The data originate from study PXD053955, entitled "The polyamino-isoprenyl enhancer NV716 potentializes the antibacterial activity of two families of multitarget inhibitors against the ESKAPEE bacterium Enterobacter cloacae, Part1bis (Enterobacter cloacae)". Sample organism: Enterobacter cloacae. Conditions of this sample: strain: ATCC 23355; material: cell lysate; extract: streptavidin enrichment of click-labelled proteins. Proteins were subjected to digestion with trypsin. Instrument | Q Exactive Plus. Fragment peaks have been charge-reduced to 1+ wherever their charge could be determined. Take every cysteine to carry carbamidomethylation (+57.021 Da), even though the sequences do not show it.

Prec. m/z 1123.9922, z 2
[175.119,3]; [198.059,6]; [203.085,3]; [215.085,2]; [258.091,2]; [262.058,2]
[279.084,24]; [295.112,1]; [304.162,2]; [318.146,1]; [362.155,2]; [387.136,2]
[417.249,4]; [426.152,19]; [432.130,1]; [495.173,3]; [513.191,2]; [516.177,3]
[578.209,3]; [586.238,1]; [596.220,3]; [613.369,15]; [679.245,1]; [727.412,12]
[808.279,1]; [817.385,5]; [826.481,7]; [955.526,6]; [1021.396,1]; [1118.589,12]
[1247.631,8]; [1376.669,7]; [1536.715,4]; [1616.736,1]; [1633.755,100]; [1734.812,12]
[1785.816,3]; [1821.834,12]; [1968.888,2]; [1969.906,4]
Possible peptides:
- MM(+15.99)FSTPCEEYEVNPVLER (prob. 0.75)
- M(+15.99)MFSTPCEEYEVNPVLER (prob. 0.25)
Same sequence; the site is what is uncertain.
Interpreted peaks under the best match:
- y1, 175.119
- y2, 304.162
- y3, 417.249
- y5, 613.369
- y6, 727.412
- y7, 826.481
- y8, 955.526
- y9, 1118.589
- y10, 1247.631
- y11, 1376.669
- y12, 1536.715
- y13, 1633.755
- y13++, 817.385
- y14, 1734.812
- y15, 1821.834
- y16, 1968.888
- b2, 279.084
- b3, 426.152
- b4, 513.191
- y13-NH3, 1616.736
- b2-CH4SO, 215.085
- b3-CH4SO, 362.155
- b4-H2O, 495.173
- b5-H2O, 596.220
- int. PC, 258.091
- int. M(+15.99)F, 295.112
- int. PCE, 387.136
- int. PCEE, 516.177
- int. PCEEY, 679.245
- int. PCEEYE, 808.279
- y16 isotope, 1969.906